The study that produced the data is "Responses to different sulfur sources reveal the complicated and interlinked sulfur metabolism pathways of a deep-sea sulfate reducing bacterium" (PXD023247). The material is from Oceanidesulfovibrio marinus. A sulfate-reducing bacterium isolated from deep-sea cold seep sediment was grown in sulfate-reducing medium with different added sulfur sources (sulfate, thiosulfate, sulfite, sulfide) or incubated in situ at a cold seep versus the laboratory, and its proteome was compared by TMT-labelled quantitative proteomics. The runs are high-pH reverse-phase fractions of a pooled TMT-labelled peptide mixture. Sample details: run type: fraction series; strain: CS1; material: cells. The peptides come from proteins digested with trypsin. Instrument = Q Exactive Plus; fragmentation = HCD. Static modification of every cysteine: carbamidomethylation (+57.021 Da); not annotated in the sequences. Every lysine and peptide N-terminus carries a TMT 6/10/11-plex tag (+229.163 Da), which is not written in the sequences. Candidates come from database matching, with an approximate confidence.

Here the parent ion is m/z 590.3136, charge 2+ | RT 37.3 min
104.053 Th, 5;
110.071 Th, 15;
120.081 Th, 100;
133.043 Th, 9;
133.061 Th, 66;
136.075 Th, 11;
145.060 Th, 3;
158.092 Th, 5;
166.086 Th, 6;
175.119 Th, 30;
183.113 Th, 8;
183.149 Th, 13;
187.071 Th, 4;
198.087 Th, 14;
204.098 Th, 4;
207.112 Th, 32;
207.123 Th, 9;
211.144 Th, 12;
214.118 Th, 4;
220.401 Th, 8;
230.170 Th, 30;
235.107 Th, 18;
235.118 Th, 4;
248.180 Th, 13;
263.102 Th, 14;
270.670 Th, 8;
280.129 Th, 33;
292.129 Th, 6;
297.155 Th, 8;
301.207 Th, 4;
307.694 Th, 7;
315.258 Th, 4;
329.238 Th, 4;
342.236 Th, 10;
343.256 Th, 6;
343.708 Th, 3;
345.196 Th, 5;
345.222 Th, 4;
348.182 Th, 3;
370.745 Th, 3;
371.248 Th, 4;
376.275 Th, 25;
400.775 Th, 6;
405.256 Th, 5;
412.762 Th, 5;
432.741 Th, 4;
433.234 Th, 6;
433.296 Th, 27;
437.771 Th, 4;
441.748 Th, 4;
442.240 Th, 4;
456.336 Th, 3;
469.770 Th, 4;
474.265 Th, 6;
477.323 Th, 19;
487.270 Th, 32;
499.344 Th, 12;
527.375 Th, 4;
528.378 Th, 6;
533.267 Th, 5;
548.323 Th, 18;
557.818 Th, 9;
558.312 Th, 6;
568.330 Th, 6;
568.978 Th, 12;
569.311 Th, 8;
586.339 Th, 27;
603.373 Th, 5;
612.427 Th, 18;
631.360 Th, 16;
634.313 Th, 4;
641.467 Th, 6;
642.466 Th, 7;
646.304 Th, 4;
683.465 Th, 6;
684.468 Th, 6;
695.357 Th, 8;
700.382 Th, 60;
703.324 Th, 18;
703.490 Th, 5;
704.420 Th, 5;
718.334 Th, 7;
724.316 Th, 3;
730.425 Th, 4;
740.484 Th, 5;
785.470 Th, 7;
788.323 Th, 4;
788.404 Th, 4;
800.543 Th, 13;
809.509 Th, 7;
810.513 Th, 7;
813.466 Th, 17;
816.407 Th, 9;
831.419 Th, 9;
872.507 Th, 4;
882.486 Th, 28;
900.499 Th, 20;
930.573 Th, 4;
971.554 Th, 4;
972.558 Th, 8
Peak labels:
133.061 → y1
280.129 → y2
301.207 → b1
487.270 → b3
586.339 → b4
700.382 → b5
813.466 → b6
900.499 → b7
263.102 → y2-NH3
568.330 → b4-H2O
882.486 → b7-H2O
785.470 → a6
872.507 → a7
120.081 → immonium F
230.170 → intact tag
Candidate: AGEVNLSFN
Confidence in the match: confident, 99%
Next best: n/a
Chemical formula: C49[13C]4H83N12[15N]O17; Monoisotopic mass: 1178.6134 Da; Precursor mass error: -0.7 ppm; Neutral mass: 1178.613 Da; Termini: one end was not made by the enzyme; Residues whose order the peaks leave open: G2-E3